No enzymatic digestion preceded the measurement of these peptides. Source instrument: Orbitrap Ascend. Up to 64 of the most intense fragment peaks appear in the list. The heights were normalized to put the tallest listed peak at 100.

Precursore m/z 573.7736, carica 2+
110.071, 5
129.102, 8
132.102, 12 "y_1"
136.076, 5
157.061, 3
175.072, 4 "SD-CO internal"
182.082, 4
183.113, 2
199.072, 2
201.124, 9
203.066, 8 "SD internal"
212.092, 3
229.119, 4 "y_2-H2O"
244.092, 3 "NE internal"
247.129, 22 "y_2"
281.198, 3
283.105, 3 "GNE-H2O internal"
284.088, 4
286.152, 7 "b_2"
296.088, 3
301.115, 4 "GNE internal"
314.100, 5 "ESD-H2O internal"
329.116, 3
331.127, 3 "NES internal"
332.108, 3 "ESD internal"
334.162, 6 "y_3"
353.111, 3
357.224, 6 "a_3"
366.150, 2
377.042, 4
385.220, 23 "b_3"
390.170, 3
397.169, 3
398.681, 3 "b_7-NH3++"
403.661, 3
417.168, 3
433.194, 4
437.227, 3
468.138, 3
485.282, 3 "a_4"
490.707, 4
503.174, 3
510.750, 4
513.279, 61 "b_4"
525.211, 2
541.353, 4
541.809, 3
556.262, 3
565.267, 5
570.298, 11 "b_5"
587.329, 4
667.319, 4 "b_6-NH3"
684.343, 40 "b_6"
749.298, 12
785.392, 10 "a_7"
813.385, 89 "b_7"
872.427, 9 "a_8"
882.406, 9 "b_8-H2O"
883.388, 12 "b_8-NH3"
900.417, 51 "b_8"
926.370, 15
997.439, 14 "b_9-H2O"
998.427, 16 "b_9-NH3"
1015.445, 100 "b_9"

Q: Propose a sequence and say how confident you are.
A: REVQGNESDL - secure

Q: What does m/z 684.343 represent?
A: The peak at m/z 684.343 is assigned to b_6, which represents the first 6 residues (REVQGN), charge 1+.

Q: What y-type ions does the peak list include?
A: y1, y2 and y3.